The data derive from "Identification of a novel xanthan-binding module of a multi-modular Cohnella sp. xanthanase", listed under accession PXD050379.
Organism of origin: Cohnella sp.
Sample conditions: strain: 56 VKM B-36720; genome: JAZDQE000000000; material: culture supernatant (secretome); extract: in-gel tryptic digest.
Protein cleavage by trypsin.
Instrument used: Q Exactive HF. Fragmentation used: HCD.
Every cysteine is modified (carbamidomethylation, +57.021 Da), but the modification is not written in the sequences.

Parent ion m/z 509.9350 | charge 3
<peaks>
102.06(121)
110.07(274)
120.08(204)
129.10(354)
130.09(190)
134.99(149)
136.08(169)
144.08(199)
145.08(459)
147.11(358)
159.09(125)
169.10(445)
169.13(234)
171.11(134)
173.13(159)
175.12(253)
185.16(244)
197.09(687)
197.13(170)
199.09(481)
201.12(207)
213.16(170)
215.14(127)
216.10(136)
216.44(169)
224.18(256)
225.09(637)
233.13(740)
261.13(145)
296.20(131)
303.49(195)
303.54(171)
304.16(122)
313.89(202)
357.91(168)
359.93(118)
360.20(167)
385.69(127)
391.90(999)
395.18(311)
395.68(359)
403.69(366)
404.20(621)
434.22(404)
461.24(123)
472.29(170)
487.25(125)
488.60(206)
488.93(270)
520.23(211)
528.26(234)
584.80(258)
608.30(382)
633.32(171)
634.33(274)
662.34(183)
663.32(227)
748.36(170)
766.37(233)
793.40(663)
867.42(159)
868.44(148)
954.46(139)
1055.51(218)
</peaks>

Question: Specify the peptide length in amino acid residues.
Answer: The peptide is 13 residues long.

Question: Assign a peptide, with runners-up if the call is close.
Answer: M(ox)IVITSPHISEER (prob. 99%)

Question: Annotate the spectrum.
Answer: 233.13 -> a2+, 434.22 -> y7++, 634.33 -> y11++, 110.07 -> H immonium, 488.93 -> precursor-CH4SO+++ iso1, 584.80 -> y10++, 175.12 -> y1+, 528.26 -> y9++, 1055.51 -> y9+, 520.23 -> y4+, 488.60 -> precursor-CH4SO+++, 633.32 -> y5+, 197.13 -> b2-CH4SO+, 360.20 -> b3+, 867.42 -> y7+, 261.13 -> b2+, 954.46 -> y8+, 296.20 -> b3-CH4SO+, 385.69 -> y6++, 304.16 -> y2+, 102.06 -> E immonium

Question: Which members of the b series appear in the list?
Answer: b2 and b3.